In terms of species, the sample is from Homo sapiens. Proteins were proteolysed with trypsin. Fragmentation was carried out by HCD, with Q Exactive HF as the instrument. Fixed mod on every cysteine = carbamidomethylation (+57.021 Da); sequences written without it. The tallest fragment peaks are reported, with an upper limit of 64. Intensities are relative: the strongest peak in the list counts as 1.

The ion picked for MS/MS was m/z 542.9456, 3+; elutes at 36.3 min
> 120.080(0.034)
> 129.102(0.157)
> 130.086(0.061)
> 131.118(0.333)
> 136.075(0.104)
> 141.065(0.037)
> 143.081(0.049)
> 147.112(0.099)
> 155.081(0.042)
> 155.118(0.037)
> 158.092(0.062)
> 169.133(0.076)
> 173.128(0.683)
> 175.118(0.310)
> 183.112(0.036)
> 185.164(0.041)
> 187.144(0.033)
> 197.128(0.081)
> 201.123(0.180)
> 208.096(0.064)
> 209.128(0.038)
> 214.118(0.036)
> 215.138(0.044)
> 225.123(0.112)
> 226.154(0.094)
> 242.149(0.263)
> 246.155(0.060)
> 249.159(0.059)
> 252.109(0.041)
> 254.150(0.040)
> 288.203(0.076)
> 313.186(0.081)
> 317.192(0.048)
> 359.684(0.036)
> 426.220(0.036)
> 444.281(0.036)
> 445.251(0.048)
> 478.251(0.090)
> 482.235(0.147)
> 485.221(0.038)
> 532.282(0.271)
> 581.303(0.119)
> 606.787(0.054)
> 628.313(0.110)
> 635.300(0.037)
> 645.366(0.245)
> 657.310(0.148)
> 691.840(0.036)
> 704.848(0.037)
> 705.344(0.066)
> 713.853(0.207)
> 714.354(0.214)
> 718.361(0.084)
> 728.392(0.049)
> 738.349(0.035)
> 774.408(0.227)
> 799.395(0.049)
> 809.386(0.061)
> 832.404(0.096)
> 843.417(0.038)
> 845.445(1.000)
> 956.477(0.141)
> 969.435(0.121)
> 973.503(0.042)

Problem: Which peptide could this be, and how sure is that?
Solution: SLLTSRPEDTTHNR
Est. probability: 0.99

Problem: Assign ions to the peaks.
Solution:
175.118 → y1
426.220 → y3
628.313 → y5
969.435 → y8
485.221 → y8^2
606.787 → y10^2
657.310 → y11^2
713.853 → y12^2
201.123 → b2
158.092 → y1-NH3
704.848 → y12-H2O^2
705.344 → y12-NH3^2
183.112 → b2-H2O
173.128 → a2
714.354 → y12^2+i
Probably co-isolated: LQAEISQAAR (2+), giving b2 242.149, y2 246.155, b3 313.186, y3 317.192, y4 445.251, y5 532.282, y6 645.366, y7 774.408, y8 845.445, y9 973.503